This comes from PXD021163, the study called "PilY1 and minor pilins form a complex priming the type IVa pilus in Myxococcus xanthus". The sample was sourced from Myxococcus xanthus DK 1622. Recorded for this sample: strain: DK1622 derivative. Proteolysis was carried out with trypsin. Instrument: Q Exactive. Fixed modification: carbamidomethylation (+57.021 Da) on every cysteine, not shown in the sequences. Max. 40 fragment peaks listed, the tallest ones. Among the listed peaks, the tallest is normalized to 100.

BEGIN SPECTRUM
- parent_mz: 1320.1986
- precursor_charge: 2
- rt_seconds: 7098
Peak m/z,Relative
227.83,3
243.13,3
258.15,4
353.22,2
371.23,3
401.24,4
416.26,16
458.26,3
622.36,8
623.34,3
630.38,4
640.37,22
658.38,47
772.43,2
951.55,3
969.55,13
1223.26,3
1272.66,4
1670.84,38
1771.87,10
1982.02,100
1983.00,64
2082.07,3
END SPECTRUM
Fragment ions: y19 1982.02, b6 658.38, y16 1670.84, b6-H2O 640.37, y4 416.26, b9 969.55, y17 1771.87, a6 630.38, b2 258.15, LSTV internal 401.24, b4 458.26, b9-H2O 951.55, b3 371.23, EL internal 243.13, y8 772.43, b3-H2O 353.22
Best match: KELSTVPLTPAMVNWAEALGDAIGR
P(correct): 0.90
Chemical formula: C117H191N31O36S; Error: +1.4 ppm; Matched intensity: 76%; Backbone bonds with an ion: 8 of 24; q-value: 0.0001; Organism: Myxococcus xanthus